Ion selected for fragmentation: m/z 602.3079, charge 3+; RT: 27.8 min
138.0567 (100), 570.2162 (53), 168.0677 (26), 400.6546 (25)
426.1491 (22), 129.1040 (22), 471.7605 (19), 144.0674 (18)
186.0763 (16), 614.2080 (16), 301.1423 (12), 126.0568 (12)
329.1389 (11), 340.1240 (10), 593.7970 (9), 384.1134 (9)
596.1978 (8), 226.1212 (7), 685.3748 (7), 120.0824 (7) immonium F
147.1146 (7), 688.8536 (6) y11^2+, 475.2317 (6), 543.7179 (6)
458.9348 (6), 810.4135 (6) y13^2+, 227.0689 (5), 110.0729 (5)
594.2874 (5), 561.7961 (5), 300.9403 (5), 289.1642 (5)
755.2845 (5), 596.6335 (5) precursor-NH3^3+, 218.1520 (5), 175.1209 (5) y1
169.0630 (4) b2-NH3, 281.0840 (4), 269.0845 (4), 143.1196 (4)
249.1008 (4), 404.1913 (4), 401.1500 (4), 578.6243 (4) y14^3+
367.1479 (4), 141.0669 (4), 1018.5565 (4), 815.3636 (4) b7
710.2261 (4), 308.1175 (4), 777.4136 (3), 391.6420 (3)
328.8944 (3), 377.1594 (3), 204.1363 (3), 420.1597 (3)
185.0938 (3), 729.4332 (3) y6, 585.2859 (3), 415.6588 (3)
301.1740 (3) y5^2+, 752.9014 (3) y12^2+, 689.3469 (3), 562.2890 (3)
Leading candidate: ANDKEEQFNKPEVTR (fairly high, 90%)
Mods: none
Observed mass: 1803.902 Da
Order taken from the database: E5-Q7, F8-N9, P11-T14

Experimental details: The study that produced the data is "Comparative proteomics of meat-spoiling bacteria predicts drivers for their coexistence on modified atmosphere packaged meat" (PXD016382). The sample: material: bacterial cells; medium: meat simulation medium; time: exponential growth phase. Enzyme used for proteolysis: trypsin. Instrument: Q Exactive HF-X, HCD.